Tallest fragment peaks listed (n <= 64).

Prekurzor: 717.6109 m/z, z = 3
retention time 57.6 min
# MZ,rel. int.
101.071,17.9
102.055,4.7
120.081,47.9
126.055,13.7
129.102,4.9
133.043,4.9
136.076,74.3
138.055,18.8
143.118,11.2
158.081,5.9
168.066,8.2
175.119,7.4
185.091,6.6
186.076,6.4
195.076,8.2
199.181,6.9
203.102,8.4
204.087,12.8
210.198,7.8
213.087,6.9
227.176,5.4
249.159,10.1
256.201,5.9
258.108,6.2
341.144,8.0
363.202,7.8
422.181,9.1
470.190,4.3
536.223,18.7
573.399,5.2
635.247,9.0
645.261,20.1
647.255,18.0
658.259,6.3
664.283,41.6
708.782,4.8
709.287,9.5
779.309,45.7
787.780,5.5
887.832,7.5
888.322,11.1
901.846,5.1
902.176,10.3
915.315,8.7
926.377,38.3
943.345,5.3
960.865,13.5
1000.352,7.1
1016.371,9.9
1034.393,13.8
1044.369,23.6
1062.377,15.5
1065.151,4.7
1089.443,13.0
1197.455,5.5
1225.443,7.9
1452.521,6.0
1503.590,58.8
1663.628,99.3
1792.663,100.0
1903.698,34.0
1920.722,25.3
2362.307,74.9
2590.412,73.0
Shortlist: unidentified
Measured neutral mass: 2149.811 Da

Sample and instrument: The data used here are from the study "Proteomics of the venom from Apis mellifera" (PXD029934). The analysed material came from Apis mellifera. Digestion protease: trypsin. Note that the instrument was Q Exactive HF-X.